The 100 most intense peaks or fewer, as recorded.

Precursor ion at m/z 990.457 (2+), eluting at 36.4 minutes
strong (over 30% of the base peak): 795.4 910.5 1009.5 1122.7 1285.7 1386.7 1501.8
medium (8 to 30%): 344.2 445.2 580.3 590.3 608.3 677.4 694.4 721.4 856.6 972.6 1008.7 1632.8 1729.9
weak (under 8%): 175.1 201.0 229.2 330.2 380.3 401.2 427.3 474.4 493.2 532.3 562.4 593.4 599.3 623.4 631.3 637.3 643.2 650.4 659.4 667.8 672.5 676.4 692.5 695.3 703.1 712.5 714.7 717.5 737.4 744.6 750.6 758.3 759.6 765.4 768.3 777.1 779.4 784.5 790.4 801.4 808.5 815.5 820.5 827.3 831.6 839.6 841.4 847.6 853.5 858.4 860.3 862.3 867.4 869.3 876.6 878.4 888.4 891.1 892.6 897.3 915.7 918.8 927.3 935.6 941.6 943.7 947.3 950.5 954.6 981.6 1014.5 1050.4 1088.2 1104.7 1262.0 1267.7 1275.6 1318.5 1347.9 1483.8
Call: YSPMDTYIVDTGYGLER, very strong
Mods: none; Theoretical neutral mass: 1978.8982 Da; Explained intensity: 60%; Bond coverage: 13 of 16; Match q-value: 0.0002; Stretches of unproven order: Y1-S2, G14-E16
Peak annotations:
175.1	y1
330.2	b3-H2O
474.4	y4
637.3	y5
676.4	y6-H2O
677.4	y6-NH3 or b6-H2O
694.4	y6
695.3	b6
795.4	y7
856.6	y15-H2O^2+
858.4	b7
892.6	y8-H2O
910.5	y8
1009.5	y9
1104.7	y10-H2O
1122.7	y10
1267.7	y11-H2O
1285.7	y11
1386.7	y12
1483.8	y13-H2O
1501.8	y13
1632.8	y14
1729.9	y15

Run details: Sample conditions: run type: fraction series; organism: Candidatus Nanohaloarchaeum antarcticus with Halorubrum lacusprofundi (enrichment co-culture); material: cells (whole cell protein extract); extract: SDS-PAGE gel slice, in-gel trypsin digest; fraction: gel slice 95-175 kDa. Cleaved with trypsin. The measurements were made on Orbitrap Fusion Lumos. Fragment tolerance: 0.5 m/z.